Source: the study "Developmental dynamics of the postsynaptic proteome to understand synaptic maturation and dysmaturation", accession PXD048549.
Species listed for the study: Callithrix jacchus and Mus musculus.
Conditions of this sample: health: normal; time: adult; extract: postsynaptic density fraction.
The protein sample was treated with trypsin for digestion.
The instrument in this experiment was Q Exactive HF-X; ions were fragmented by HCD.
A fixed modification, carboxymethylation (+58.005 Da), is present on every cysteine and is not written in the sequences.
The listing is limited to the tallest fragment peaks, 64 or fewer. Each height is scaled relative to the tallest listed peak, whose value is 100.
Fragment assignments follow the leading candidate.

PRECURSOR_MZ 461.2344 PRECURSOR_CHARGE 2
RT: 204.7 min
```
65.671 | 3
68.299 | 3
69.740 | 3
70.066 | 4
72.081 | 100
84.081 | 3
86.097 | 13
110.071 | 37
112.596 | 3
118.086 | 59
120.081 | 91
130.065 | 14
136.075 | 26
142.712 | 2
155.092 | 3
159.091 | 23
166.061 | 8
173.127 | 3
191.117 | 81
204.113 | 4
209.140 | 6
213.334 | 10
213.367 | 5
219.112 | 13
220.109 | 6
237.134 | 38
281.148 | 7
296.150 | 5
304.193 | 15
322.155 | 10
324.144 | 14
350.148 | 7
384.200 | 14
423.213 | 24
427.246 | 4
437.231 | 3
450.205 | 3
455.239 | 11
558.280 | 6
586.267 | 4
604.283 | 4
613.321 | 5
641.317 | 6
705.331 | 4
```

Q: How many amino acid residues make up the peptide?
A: Number of residues: 7.

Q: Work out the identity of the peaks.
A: 72.081: immonium V; 110.071: immonium H; 118.086: y1; 120.081: immonium F; 136.075: immonium Y; 159.091: immonium W; 191.117: a2; 209.140: int VH-CO; 219.112: b2; 237.134: int VH; 281.148: y2; 296.150: int HW-CO; 322.155: int WY-CO; 324.144: int HW; 350.148: int WY; 384.200: int FVH; 423.213: int VHW; 427.246: a4; 437.231: b4-H2O; 455.239: b4; 604.283: y4; 613.321: a5; 641.317: b5

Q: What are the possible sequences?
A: AFVHWYV
Confidence in the match: strong, 95%

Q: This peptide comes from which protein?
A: Tubulin alpha-1A chain (Tuba1a, P68369, Mus musculus), residues 403 to 409; it is shared, with other genes numbering 14.